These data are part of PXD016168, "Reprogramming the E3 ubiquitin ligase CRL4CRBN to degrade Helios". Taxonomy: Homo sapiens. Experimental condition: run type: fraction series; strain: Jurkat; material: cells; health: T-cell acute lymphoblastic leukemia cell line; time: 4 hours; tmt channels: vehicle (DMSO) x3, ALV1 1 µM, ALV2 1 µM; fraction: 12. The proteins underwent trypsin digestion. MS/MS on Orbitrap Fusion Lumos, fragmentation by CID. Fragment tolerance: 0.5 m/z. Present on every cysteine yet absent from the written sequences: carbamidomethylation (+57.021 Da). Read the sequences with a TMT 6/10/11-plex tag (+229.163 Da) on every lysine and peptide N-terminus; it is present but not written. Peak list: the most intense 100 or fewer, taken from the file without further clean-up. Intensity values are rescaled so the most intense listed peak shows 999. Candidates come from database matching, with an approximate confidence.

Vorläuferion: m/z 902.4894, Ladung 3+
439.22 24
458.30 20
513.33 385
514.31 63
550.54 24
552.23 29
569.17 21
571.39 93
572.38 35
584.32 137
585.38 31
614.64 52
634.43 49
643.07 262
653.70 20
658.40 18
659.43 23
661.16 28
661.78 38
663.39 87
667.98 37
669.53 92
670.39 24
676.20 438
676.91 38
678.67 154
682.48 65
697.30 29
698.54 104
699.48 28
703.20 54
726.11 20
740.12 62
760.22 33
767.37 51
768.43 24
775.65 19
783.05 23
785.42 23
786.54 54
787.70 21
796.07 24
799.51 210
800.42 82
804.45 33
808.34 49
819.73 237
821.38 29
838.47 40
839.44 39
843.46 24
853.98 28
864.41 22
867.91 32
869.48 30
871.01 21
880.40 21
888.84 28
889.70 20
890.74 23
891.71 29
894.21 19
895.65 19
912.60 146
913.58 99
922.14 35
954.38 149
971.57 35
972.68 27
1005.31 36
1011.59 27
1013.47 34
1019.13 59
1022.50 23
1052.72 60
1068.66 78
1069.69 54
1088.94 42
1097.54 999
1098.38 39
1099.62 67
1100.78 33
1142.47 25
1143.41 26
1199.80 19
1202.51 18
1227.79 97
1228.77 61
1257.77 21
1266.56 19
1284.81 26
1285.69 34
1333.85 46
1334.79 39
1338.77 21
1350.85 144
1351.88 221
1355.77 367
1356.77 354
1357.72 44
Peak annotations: [(513.33, "y_4"), (584.32, "y_5"), (698.54, "y_6"), (799.51, "y_7"), (912.60, "y_8"), (1011.59, "y_9"), (1068.66, "y_10"), (1350.85, "y_13"), (676.20, "y_13++"), (458.30, "b_2"), (571.39, "b_3"), (786.54, "b_5"), (843.46, "b_6"), (971.57, "b_7"), (1099.62, "b_8"), (1227.79, "b_9"), (1284.81, "b_10"), (643.07, "b_10++"), (1355.77, "b_11"), (678.67, "b_11++"), (819.73, "b_14++"), (954.38, "b_17++"), (1097.54, "b_20++"), (1338.77, "b_11-NH3"), (514.31, "y_4 isotope"), (572.38, "b_3 isotope"), (585.38, "y_5 isotope"), (699.48, "y_6 isotope"), (787.70, "b_5 isotope"), (800.42, "y_7 isotope"), (913.58, "y_8 isotope"), (972.68, "b_7 isotope"), (1069.69, "y_10 isotope"), (1100.78, "b_8 isotope"), (1228.77, "b_9 isotope"), (1356.77, "b_11 isotope")]
Likeliest peptide: EVLSQGQQQGAPNAGVITNAPLQR (near certain, 99%)
Mods: only the fixed ones
Chemical formula: C112[13C]4H194N35[15N]O38
Calculated mass: 2704.4459 Da
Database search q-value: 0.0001
Taxon: Homo sapiens